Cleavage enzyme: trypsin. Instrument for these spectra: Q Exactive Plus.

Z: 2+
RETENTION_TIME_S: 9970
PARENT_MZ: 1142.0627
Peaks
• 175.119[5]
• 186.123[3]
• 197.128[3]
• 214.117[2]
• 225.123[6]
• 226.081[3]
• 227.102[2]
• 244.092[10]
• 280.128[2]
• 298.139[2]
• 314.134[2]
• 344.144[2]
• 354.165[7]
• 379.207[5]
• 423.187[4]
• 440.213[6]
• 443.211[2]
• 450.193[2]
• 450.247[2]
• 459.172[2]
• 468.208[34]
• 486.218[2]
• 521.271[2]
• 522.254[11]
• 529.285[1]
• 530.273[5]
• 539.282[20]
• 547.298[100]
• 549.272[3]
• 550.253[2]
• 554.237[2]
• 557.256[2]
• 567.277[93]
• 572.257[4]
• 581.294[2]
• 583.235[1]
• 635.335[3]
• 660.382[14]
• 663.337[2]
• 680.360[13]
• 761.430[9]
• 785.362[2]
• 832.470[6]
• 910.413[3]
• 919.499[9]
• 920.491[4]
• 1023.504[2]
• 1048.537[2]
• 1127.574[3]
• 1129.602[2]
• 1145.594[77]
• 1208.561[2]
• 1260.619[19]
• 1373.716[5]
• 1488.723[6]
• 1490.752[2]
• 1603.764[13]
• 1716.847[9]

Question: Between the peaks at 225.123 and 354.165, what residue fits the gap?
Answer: For a gap of 129.042, the match is glutamate (E), with residue mass 129.043.

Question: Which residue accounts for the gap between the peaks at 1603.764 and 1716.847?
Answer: Gap 113.083: leucine or isoleucine (L/I), residue mass 113.084.

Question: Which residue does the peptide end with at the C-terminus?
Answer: Residue: arginine (R).

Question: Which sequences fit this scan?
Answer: [-17.0265]-QLENVLDDLDPESATLPAGFR [99%]

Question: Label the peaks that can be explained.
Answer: y1+ = 175.119, internal NV-CO = 186.123, a2+ = 197.128, internal NV = 214.117, b2+ = 225.123, internal EN-H2O = 226.081, internal PE = 227.102, internal EN = 244.092, internal PES = 314.134, internal LDD = 344.144, b3+ = 354.165, y3+ = 379.207, a4+ = 440.213, internal VLDD = 443.211, b4-H2O+ = 450.193, y4+ = 450.247, internal DDLD = 459.172, b4+ = 468.208, internal PESAT = 486.218, y5-NH3+ = 530.273, a5+ = 539.282, y5+ = 547.298, b5-H2O+ = 549.272, b5-NH3+ = 550.253, b5+ = 567.277, y6+ = 660.382, b6-NH3+ = 663.337, b6+ = 680.360, y7+ = 761.430, y8+ = 832.470, b8+ = 910.413, y9+ = 919.499, b9+ = 1023.504, y10+ = 1048.537, y11-H2O+ = 1127.574, y11+ = 1145.594, y12+ = 1260.619, y13+ = 1373.716, y14+ = 1488.723, y15+ = 1603.764, y16+ = 1716.847

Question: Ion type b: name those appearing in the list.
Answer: b2, b3, b4, b5, b6, b8 and b9.

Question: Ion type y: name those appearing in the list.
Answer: y1, y3, y4, y5, y6, y7, y8, y9, y10, y11, y12, y13, y14, y15 and y16.